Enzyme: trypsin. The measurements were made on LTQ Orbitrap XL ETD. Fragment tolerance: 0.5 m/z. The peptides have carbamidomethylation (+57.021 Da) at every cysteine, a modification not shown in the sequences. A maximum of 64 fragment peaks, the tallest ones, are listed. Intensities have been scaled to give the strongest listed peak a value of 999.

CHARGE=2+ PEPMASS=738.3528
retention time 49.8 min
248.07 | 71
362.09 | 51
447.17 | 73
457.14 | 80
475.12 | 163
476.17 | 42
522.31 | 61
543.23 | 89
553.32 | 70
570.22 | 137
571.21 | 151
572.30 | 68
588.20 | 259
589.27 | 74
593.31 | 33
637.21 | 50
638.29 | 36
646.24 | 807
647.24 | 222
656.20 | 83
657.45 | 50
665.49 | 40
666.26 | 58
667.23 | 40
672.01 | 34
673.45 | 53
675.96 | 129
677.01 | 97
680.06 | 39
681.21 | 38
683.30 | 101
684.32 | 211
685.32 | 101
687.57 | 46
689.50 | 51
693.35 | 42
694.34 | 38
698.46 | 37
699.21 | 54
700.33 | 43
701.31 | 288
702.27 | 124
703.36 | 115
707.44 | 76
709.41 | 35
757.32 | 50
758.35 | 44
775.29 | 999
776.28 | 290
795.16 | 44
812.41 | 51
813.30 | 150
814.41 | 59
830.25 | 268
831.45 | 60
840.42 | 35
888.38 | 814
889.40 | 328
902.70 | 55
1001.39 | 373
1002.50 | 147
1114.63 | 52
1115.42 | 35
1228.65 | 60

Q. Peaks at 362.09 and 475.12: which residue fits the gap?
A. Observed 113.03, residue mass 113.08, matched to leucine or isoleucine (L/I).

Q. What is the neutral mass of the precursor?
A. 1474.691 Da, which is the difference m/z − 1.00728 multiplied by 2.

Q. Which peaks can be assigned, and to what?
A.
646.24  y5
775.29  y6
888.38  y7
1001.39  y8
1114.63  y9
1228.65  y10
248.07  b2
362.09  b3
475.12  b4
588.20  b5
701.31  b6
830.25  b7
757.32  y6-18
457.14  b4-18
570.22  b5-18
571.21  b5-17
683.30  b6-18
684.32  b6-17
812.41  b7-18
813.30  b7-17
447.17  a4
476.17  b4+i
572.30  b5-17+i
589.27  b5+i
647.24  y5+i
685.32  b6-17+i
702.27  b6+i
776.28  y6+i
814.41  b7-17+i
831.45  b7+i
889.40  y7+i
1002.50  y8+i

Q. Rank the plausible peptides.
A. SCNLLIEPEMNR - 0.99

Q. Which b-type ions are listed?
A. b2, b3, b4, b5, b6 and b7.

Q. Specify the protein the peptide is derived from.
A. Calpain cysteine peptidase (TCDM_09422, V5BA05), residues 167 to 178.